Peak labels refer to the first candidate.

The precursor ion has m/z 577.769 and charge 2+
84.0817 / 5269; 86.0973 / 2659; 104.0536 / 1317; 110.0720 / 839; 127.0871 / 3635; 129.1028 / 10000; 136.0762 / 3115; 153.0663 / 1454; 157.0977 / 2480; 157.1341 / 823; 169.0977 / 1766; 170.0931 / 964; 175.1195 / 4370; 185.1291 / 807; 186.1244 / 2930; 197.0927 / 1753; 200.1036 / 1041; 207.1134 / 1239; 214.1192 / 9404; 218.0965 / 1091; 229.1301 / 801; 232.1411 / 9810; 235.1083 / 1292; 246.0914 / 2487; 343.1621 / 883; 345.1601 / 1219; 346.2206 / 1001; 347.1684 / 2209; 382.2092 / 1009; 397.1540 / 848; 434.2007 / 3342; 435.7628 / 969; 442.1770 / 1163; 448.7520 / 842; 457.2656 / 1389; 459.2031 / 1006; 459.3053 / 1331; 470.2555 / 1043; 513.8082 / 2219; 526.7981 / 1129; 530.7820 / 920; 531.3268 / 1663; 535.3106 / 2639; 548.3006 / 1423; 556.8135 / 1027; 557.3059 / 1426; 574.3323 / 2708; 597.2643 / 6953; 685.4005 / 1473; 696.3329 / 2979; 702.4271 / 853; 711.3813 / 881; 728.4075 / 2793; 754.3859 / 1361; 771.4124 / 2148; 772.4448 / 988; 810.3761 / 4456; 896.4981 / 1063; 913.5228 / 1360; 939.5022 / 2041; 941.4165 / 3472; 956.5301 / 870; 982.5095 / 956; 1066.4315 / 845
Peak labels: {"104.0536": "immonium M", "136.0762": "immonium Y", "175.1195": "y_1", "186.1244": "a_2", "197.0927": "b_2-NH3", "214.1192": "b_2", "218.0965": "internal NM-CO", "232.1411": "y_2", "246.0914": "internal NM", "345.1601": "b_3", "347.1684": "y_3", "434.2007": "y_4", "442.1770": "b_4-NH3", "459.2031": "b_4", "597.2643": "y_5", "696.3329": "y_6", "810.3761": "y_7", "941.4165": "y_8"}
Proposed peptide: VNMNVYSN[+0.9840]GR
Est. probability: 99%
PTMs: deamidation on N8
Cleavages seen: 8 of 9
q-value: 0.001
Taxon: Methanococcus maripaludis
Measured neutral mass: 1153.523 Da

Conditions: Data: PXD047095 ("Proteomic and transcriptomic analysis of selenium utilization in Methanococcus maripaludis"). Sampled organism(s): Methanococcus maripaludis. Cleavage enzyme: trypsin. Spectra were recorded on Q Exactive using HCD fragmentation.